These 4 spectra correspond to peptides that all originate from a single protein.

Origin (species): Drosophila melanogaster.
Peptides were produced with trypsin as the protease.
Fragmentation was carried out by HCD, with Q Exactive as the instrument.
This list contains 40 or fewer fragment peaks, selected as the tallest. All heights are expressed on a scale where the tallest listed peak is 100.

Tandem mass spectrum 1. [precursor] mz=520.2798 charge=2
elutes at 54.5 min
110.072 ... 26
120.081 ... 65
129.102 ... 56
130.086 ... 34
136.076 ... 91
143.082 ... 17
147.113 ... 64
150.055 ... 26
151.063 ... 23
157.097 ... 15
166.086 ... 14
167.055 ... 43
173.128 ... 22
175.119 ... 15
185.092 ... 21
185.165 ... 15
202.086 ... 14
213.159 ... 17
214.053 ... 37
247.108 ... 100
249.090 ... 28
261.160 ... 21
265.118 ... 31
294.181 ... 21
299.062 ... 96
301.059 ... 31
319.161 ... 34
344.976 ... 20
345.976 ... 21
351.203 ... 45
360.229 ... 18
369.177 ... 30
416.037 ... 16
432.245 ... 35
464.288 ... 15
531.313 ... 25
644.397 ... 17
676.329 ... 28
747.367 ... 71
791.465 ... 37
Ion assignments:
  147.11 y1+ +K
  319.16 y3+ +GD
  432.25 y4+ +I
  531.31 y5+ +V
  644.40 y6+ +I
  791.47 y7+ +F
  249.09 b2+ +TM[Oxidation]
  129.10 y1-H2O+
  130.09 y1-NH3+
  185.09 b2-CH4SO+
  360.23 int FIV
  120.08 imm(F)
Top candidate: TM[Oxidation]FIVIGDK, probability 99%

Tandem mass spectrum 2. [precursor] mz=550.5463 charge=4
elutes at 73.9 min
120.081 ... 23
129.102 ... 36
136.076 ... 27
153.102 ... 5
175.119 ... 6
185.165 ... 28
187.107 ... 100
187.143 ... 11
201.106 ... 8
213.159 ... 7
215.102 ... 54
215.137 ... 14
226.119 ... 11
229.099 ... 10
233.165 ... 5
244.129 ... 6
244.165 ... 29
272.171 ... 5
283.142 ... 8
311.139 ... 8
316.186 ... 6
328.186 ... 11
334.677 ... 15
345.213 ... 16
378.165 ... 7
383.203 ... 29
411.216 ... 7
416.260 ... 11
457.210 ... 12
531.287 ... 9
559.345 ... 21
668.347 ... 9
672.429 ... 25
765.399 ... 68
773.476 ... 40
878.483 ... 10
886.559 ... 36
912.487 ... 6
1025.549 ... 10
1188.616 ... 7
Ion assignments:
  175.12 y1+ +R
  416.26 y3+ +LQ
  531.29 y4+ +D
  668.35 y5+ +H
  334.68 y5++
  765.40 y6+ +P
  383.20 y6++
  878.48 y7+ +L
  1025.55 y8+ +F
  1188.62 y9+ +Y
  213.16 b2+ +VL
  328.19 b3+ +D
  912.49 b8+
  185.17 a2+
  378.17 int DVY
  457.21 int PMLD
  120.08 imm(F)
  136.08 imm(Y)
Top candidate: VLDKPMLDVYFLPHDLQR, probability 99%

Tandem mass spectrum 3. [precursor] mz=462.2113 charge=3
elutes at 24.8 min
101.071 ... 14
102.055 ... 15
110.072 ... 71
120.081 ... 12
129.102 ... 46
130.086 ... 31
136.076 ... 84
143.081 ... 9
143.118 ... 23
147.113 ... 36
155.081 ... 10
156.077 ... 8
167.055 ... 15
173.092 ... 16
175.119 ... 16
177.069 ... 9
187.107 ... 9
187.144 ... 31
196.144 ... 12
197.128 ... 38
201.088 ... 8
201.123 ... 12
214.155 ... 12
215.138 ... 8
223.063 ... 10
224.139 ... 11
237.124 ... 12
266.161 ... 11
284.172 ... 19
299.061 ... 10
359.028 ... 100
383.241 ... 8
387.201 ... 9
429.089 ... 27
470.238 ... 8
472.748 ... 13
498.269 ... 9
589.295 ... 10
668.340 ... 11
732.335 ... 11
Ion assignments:
  147.11 y1+ +K
  284.17 y2+ +H
  383.24 y3+ +V
  498.27 y4+ +D
  732.34 y6+ +SM[Oxidation]
  129.10 y1-H2O+
  130.09 y1-NH3+
  266.16 y2-H2O+
  668.34 y6-CH4SO+
  224.14 b2-H2O+
  387.20 b3-H2O+
  589.30 b5-CH4SO+
  101.07 a1+
  214.16 a2+
  110.07 imm(H)
  136.08 imm(Y)
Top candidate: QLYTM[Oxidation]SM[Oxidation]DVHK, probability 99%

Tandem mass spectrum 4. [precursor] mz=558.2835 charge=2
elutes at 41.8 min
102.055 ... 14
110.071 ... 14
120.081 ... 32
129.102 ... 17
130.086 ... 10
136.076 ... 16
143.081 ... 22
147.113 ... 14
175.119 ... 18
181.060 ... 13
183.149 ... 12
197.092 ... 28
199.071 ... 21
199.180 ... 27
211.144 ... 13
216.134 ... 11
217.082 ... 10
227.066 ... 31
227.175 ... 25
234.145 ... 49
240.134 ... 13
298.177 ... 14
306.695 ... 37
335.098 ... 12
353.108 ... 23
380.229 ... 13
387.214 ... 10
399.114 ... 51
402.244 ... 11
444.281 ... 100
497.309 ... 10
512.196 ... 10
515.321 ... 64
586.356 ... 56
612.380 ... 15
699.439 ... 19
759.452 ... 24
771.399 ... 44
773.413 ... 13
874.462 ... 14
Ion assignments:
  147.11 y1+ +K
  234.15 y2+ +S
  444.28 y4+ +PL
  515.32 y5+ +A
  586.36 y6+ +A
  699.44 y7+ +L
  129.10 y1-H2O+
  130.09 y1-NH3+
  216.13 y2-H2O+
  497.31 y5-H2O+
  227.07 b2-H2O+
  399.11 b4-H2O+
  512.20 b5-H2O+
  102.06 a1+
  217.08 a2+
  143.08 int AA
  183.15 int PL-CO
  211.14 int PL
  240.13 int AAP
  298.18 int PLS
Top candidate: EDGDLAAPLSK, probability 99%

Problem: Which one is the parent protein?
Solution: RNA cytidine acetyltransferase (l(1)G0020, Q9W3C1).

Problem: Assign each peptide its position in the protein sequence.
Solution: TMFIVIGDK (24-32), QLYTMSMDVHK (156-166), VLDKPMLDVYFLPHDLQR (778-795), EDGDLAAPLSK (980-990).

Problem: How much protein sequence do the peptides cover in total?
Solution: A total of 49 of 1008 residues (5%).